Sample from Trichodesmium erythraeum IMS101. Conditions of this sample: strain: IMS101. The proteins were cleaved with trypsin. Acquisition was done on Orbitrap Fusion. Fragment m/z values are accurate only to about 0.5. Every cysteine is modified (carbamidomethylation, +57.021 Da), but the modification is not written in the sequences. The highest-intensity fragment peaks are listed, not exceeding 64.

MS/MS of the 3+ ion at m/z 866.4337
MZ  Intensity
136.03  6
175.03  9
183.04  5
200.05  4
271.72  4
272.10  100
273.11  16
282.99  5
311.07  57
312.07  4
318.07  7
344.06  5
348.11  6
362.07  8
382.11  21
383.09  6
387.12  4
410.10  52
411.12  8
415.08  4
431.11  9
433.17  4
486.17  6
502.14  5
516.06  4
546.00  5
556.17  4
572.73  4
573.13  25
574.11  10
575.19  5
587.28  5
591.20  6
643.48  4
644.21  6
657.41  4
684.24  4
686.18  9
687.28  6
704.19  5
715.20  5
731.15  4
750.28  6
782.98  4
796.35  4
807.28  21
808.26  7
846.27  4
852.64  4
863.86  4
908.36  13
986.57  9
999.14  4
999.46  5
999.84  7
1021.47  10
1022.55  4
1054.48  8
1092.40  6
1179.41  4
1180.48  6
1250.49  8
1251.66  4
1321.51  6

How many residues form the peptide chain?
It has 25 residues.

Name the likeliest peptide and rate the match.
  [-17.0265]-QAQVYLASPYTAAASALTGYVTDPR: 99%

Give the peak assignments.
immonium Y at 136.03 | y1 at 175.03 | b2 at 183.04 | y2 at 272.10 | a3 at 282.99 | b3 at 311.07 | a4 at 382.11 | y3 at 387.12 | b4 at 410.10 | b4 13C at 411.12 | b5-NH3 at 556.17 | b5 at 573.13 | b5 13C at 574.11 | y5 at 587.28 | b6 at 686.18 | y6 at 750.28 | y7 at 807.28 | y7 13C at 808.26 | y8 at 908.36 | y9 at 1021.47 | y9 13C at 1022.55 | y10 at 1092.40 | y12 at 1250.49 | y12 13C at 1251.66 | y13 at 1321.51

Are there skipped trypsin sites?
Missed cleavages: none.

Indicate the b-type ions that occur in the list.
b2, b3, b4, b5 and b6.

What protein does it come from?
Homoaconitate hydratase family protein (Tery_2728, Q111B2), residues 412 to 436.

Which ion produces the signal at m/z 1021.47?
Peak at m/z 1021.47, assigned y9: the last 9 residues (LTGYVTDPR), charge 1+.